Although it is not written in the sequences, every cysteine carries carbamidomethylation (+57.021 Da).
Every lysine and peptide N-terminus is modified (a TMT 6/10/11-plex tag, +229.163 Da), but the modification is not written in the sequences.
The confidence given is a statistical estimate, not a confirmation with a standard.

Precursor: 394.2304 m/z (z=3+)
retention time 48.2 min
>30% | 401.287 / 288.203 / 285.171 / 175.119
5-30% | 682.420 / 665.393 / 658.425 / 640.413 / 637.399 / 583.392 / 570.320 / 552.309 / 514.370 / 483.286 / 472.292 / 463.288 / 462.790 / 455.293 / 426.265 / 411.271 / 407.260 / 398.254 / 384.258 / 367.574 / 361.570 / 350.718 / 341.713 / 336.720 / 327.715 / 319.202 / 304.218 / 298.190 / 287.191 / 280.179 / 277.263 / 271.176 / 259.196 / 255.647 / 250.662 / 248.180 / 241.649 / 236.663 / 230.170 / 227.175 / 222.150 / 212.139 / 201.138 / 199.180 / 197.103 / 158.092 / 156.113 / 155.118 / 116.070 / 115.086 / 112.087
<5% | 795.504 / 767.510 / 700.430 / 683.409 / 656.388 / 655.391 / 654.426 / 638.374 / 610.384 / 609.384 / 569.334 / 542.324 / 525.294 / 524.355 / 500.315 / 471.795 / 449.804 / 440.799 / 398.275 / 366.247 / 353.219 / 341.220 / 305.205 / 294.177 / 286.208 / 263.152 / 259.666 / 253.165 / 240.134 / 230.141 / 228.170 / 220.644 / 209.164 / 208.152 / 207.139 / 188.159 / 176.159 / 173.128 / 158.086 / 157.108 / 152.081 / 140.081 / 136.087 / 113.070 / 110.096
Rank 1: GRGS[Phospho]LLLR
Reliability: very strong
Also possible: none close
Modified residues: phosphorylation on S4; Chemical formula: C45[13C]4H91N15[15N]O15P; Monoisotopic mass: 1179.6692 Da; Mass error: +0.1 ppm; Explained intensity: 53%; Bond coverage: 7 of 7; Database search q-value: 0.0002; Protein match: Pinin (PNN, Q9H307); Taxon: Homo sapiens; Observed mass: 1179.669 Da; Stretches of unproven order: none
Ions assigned: 175.119 [y1] | 401.287 [y3] | 288.203 [y2] | 285.171 [b4-H3PO4^2] | 384.258 [y3-NH3] | 158.092 [y1-NH3] | 222.150 [b2^2] | 271.176 [y2-NH3] | 112.087 [imm. R-NH3] | 341.713 [b5-H3PO4^2] | 199.180 [LL-CO internal] | 287.191 [b1] | 514.370 [y4] | 426.265 [b2-NH3] | 230.170 [whole tag] | 583.392 [y5-H3PO4] | 483.286 [b3-NH3] | 640.413 [y6-H3PO4] | 227.175 [LL internal] | 250.662 [b3^2] | 361.570 [parent-H3PO4^3] | 259.196 [a1] | 682.420 [b5-H3PO4] | 398.254 [b6-H3PO4^2] | 157.108 [y1-H2O] | 569.334 [b4-H3PO4] | 795.504 [b6-H3PO4] | 500.315 [b3]

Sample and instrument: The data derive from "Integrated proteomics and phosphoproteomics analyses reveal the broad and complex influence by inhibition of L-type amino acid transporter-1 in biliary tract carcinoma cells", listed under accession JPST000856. Species sampled: Homo sapiens. Protease used: trypsin. Source instrument: Q Exactive.